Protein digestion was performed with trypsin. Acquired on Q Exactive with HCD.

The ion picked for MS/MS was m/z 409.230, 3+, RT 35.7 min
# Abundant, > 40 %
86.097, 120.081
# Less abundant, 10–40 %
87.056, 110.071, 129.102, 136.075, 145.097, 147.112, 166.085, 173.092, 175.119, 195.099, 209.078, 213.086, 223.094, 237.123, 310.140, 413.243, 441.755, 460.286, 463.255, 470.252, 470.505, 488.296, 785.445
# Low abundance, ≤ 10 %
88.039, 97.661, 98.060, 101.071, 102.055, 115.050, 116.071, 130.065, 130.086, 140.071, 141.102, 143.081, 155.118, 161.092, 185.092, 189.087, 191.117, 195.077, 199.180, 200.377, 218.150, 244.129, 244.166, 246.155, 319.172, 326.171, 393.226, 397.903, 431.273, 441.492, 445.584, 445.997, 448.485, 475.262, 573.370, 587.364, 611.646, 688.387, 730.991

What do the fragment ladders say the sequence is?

For the precursor at m/z 409.230 in charge state 3+, the neutral mass is 1224.668 Da.

y ions: C-terminus first, starting mass water plus a proton (19.018):
y1 147.112: +128.094 = K
y2 218.150: +71.038 = A
y? 460.286: +242.136 = a gap (could be E + L/I, or K + N, in either order)
y? 573.370: +113.084 = L/I
y? 688.387: +115.017 = D
y? 785.445: +97.058 = P
From the final y ion to the whole peptide (MH+): 440.23 = an unassigned stretch

These singly charged ions give only part of the sequence: [440.23 Da]PDL[242.136 Da]AK. L = Leu or Ile.

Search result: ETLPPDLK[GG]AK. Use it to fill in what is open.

ETLP accounts for the 440.23 gap (calc. 440.227).
K[GG] accounts for the 242.136 gap (calc. 242.138).
Total: 1224.671 Da calculated, 1224.668 Da from the precursor.

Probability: 99%
Assignments: 86.097 [imm L/I], 441.755 [y7++], 129.102 [y1-H2O], 785.445 [y6], 147.112 [y1], 213.086 [b2-H2O], 310.140 [int. PPD], 460.286 [y3], 393.226 [y6++], 130.086 [y1-NH3], 688.387 [y5], 102.055 [a1], 218.150 [y2], 573.370 [y4], 326.171 [b3-H2O], 88.039 [imm D]